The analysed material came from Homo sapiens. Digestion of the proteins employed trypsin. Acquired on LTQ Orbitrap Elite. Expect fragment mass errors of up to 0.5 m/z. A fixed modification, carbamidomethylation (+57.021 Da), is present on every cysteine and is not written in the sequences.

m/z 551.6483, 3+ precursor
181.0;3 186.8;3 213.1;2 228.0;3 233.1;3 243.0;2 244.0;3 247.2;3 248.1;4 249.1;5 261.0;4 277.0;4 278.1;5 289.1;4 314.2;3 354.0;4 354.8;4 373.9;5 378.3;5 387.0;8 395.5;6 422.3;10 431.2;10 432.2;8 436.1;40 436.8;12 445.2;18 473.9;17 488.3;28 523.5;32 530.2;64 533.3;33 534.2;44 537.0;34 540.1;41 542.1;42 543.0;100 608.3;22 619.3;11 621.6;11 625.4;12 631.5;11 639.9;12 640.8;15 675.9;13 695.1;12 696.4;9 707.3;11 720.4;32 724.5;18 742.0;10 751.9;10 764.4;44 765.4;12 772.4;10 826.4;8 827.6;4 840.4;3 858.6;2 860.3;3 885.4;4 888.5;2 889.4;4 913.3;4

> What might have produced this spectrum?
K[Label:2H(4)]EPSSLGSVGVTEINK[Label:2H(4)]
Confidence: 99%

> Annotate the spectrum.
y2-H2O (247.2), y3 (378.3), b9^2 (445.2), b10^2 (473.9), b11^2 (523.5), b5 (533.3), y5 (608.3), b14^2 (695.1), y14^2 (696.4), y6 (707.3), b15^2 or y15-H2O^2 (751.9), y7 (764.4), y7 13C (765.4), b8-H2O (772.4), b9 (889.4)

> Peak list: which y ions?
y3, y5, y6, y7 and y14.

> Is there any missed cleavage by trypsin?
No.

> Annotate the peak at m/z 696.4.
Ion: y14^2. m/z: 696.4. Corresponds to the last 14 residues (PSSLGSVGVTEINK), charge 2+.

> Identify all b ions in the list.
b5, b9, b10, b11 and b14.